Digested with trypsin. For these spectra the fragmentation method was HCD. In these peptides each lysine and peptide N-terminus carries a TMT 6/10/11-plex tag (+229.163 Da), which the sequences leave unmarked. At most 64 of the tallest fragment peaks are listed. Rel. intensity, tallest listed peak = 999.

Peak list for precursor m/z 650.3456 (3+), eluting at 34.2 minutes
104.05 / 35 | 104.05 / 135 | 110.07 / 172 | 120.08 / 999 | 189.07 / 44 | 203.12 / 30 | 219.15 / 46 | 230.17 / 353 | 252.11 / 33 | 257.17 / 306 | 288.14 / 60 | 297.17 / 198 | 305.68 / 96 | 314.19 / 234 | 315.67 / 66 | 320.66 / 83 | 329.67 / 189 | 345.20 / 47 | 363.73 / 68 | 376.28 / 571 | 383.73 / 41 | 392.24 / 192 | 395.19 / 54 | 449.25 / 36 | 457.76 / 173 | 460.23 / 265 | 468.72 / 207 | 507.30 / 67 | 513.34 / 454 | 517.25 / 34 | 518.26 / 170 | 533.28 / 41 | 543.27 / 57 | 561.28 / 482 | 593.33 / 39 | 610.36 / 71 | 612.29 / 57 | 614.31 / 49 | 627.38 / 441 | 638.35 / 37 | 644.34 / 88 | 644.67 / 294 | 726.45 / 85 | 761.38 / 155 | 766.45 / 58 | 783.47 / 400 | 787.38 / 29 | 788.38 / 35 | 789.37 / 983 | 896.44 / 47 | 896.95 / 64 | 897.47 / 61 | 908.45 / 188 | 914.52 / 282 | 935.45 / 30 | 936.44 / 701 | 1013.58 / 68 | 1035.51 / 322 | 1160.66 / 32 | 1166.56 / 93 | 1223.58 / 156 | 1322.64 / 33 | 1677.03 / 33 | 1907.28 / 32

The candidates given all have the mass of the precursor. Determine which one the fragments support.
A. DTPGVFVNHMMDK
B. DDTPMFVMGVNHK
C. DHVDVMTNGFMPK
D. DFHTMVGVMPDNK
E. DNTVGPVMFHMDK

Candidate B.

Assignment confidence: high, 99%
Assignments:
104.05 → Imm-M
110.07 → Imm-H
120.08 → Imm-F
189.07 → int MG
230.17 → whole tag
252.11 → int NH
257.17 → y2++
288.14 → int VMG
305.68 → y3-NH3++
314.19 → y3++
345.20 → b1+
363.73 → y4++
376.28 → y1+
383.73 → y5-NH3++
392.24 → y5++
449.25 → y6-NH3++
457.76 → y6++
460.23 → b2+
507.30 → y7++
513.34 → y2+
533.28 → a3+
543.27 → b3-H2O+
561.28 → b3+
610.36 → y3-NH3+
627.38 → y3+
644.34 → precursor-H2O+++
644.67 → precursor-NH3+++
726.45 → y4+
761.38 → a5+
766.45 → y5-NH3+
783.47 → y5+
787.38 → b12++
789.37 → b5+
908.45 → a6+
914.52 → y6+
936.44 → b6+
1013.58 → y7+
1035.51 → b7+
1160.66 → y8+
1166.56 → b8+
1223.58 → b9+
1322.64 → b10+